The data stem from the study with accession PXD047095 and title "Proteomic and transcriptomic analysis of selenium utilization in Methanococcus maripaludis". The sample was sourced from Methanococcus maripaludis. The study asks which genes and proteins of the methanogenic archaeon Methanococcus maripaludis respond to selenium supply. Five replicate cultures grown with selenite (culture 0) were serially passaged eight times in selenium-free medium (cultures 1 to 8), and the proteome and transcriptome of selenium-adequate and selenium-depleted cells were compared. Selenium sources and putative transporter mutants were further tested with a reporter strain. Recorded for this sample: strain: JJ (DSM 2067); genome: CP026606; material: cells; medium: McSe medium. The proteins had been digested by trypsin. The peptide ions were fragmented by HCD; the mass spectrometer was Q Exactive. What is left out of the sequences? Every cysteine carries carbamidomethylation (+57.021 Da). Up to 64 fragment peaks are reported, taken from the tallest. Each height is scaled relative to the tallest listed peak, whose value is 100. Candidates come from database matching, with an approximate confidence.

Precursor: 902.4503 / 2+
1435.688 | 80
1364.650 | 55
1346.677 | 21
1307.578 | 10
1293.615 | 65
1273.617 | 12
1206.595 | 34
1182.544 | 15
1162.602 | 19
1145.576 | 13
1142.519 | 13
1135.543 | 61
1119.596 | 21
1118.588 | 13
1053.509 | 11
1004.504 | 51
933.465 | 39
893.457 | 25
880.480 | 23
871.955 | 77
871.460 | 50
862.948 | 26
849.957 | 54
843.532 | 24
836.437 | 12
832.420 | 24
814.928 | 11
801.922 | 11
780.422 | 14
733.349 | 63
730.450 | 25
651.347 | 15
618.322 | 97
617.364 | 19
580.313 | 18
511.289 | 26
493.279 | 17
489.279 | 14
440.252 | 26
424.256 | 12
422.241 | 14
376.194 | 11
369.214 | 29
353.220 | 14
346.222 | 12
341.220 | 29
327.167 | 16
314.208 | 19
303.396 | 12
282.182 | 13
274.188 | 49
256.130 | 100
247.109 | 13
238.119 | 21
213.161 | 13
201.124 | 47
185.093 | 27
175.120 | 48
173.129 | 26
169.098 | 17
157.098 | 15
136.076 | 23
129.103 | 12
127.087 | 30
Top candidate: SPAIAASAMATVDELSGGR
Match confidence: 99%
Elemental formula: C74H126N22O28S | Theoretical neutral mass: 1802.8833 Da | Mass error: +1.5 ppm | Intensity explained: 59% | Bonds covered: 14 of 18 | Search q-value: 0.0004 | Organism: Methanococcus maripaludis | Measured neutral mass: 1802.886 Da | Order not shown by the fragments: S1-P2, S7-A8, S16-G18
Peak identities:
1435.688 | 80 (y15)
1364.650 | 55 (y14)
1346.677 | 21 (?)
1307.578 | 10 (?)
1293.615 | 65 (y13)
1273.617 | 12 (?)
1206.595 | 34 (?)
1182.544 | 15 (?)
1162.602 | 19 (?)
1145.576 | 13 (?)
1142.519 | 13 (?)
1135.543 | 61 (y11)
1119.596 | 21 (?)
1118.588 | 13 (?)
1053.509 | 11 (?)
1004.504 | 51 (y10)
933.465 | 39 (y9)
893.457 | 25 (?)
880.480 | 23 (?)
871.955 | 77 (?)
871.460 | 50 (?)
862.948 | 26 (?)
849.957 | 54 (?)
843.532 | 24 (?)
836.437 | 12 (?)
832.420 | 24 (y8)
814.928 | 11 (?)
801.922 | 11 (?)
780.422 | 14 (?)
733.349 | 63 (y7)
730.450 | 25 (?)
651.347 | 15 (b8-18)
618.322 | 97 (y6)
617.364 | 19 (?)
580.313 | 18 (b7-18)
511.289 | 26 (b6)
493.279 | 17 (b6-18)
489.279 | 14 (y5)
440.252 | 26 (b5)
424.256 | 12 (int(PAIAA))
422.241 | 14 (b5-18)
376.194 | 11 (y4)
369.214 | 29 (b4)
353.220 | 14 (int(PAIA))
346.222 | 12 (?)
341.220 | 29 (a4)
327.167 | 16 (?)
314.208 | 19 (?)
303.396 | 12 (?)
282.182 | 13 (int(PAI))
274.188 | 49 (?)
256.130 | 100 (b3)
247.109 | 13 (?)
238.119 | 21 (b3-18)
213.161 | 13 (?)
201.124 | 47 (int(TV))
185.093 | 27 (b2)
175.120 | 48 (y1)
173.129 | 26 (int(TV-28))
169.098 | 17 (int(PA))
157.098 | 15 (a2)
136.076 | 23 (?)
129.103 | 12 (?)
127.087 | 30 (?)